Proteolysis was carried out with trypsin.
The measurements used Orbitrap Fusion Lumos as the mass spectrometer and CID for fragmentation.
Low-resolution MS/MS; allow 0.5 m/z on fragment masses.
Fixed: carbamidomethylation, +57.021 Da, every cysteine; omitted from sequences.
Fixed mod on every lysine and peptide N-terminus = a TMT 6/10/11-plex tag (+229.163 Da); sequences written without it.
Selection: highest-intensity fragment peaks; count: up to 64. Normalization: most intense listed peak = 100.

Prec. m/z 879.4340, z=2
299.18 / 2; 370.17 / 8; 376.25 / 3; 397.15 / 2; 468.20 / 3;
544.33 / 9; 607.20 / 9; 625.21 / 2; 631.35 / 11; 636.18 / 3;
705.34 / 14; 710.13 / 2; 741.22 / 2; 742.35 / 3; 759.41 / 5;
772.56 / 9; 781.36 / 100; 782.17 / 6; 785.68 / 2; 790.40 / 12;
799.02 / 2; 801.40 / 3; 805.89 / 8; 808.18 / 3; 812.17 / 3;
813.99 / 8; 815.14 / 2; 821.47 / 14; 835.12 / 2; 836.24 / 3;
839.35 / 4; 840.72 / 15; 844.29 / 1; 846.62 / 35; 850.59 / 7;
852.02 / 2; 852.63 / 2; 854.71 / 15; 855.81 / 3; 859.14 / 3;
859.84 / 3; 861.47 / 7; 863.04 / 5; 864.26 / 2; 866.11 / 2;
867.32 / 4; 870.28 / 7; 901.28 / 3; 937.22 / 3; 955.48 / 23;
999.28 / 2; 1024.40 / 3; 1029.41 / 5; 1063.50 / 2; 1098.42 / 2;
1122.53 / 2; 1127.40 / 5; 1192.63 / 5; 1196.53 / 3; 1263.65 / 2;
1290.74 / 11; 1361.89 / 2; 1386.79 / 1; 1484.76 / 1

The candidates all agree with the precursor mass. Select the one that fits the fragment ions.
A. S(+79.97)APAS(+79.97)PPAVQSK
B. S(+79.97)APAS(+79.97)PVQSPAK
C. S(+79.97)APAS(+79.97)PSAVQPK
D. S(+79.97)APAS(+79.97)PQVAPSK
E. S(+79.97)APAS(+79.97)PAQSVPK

(B)
In terms of matched b and y ions, the counts are 8 for A, 13 for B, 8 for C, 10 for D and 8 for E.

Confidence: very strong, 99%
Peak labels: 370.17 b2-H3PO4, 376.25 y1, 397.15 b1, 468.20 b2, 544.33 y3, 631.35 y4, 636.18 b4, 705.34 b5-H3PO4, 742.35 y5-NH3, 759.41 y5, 901.28 b7-H3PO4, 955.48 y7, 999.28 b7, 1029.41 b8-H3PO4, 1127.40 b8, 1192.63 y10-H3PO4, 1196.53 b9-H2O, 1263.65 y11-H3PO4, 1290.74 y10